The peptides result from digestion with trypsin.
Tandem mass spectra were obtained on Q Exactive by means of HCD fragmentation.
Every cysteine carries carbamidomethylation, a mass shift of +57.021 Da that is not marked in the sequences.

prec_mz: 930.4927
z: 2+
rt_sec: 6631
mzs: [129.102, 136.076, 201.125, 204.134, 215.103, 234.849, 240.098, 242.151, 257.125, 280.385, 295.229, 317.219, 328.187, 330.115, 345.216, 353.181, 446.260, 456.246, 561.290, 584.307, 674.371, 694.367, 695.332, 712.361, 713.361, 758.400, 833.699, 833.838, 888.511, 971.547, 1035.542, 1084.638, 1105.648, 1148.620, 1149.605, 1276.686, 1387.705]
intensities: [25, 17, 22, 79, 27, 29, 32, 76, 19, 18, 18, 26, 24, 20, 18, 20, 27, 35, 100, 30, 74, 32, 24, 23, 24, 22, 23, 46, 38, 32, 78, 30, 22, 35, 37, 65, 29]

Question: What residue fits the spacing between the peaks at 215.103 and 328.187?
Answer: The separation is 113.084, consistent with leucine or isoleucine (L/I) at residue mass 113.084.

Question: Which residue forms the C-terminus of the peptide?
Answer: Residue: lysine (K).

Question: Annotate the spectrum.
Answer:
ion	m/z
y5	561.29
y2	204.13
y9	1035.54
internal LQ	242.15
y6	674.37
y11	1276.69
y8	888.51
b4	456.25
y10	1148.62
y12-NH3^2	694.37
y9-CH4SO	971.55
b5	584.31
y12-NH3	1387.71
b2	215.10
y4	446.26
y3	317.22
y1-H2O	129.10
b3	328.19
b6-NH3	695.33
b6	712.36
y13-NH3^2	758.40
internal QQ	257.13

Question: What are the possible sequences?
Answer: VDLQQQIM(+15.99)TIIDELGK
How sure: 99%

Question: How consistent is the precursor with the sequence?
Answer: The error is -0.1 ppm, given a calculated m/z of 930.4928.

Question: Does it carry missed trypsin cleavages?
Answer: None.

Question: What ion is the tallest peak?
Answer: m/z 561.290 represents y5, namely the last 5 residues (DELGK), charge 1+.

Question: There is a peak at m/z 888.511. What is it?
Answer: m/z: 888.511 | Ion: y8 | Description: the last 8 residues (TIIDELGK), charge 1+